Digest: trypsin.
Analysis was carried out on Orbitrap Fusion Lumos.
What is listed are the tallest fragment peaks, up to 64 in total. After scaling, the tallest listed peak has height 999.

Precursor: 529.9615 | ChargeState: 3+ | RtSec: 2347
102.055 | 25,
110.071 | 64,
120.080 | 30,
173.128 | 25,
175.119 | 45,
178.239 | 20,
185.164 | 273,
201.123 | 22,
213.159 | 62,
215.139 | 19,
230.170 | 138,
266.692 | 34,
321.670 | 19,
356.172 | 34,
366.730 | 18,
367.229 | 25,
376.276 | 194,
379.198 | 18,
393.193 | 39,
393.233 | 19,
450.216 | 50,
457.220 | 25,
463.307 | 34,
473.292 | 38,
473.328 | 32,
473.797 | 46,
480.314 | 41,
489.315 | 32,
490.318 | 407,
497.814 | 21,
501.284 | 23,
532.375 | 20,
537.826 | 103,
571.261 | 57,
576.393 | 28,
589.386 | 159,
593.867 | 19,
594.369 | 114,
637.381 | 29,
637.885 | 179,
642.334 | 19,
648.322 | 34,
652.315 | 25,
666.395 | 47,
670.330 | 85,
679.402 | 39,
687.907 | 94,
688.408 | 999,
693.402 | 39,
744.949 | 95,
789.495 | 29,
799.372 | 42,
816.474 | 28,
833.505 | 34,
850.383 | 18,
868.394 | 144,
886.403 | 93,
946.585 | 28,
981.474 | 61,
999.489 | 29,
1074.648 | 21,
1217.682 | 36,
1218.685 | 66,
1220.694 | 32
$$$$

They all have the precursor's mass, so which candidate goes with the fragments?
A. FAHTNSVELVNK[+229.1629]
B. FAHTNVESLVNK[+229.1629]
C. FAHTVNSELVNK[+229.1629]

Selected: B, FAHTNVESLVNK[+229.1629].

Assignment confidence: 0.99
Interpreted peaks:
376.276  y1+
490.318  y2+
589.386  y3+
789.495  y5+
356.172  b3+
457.220  b4+
571.261  b5+
670.330  b6+
799.372  b7+
886.403  b8+
999.489  b9+
473.292  y2-NH3+
652.315  b6-H2O+
868.394  b8-H2O+
981.474  b9-H2O+
642.334  a6+
102.055  imm E
110.071  imm H
120.080  imm F
230.170  tag ion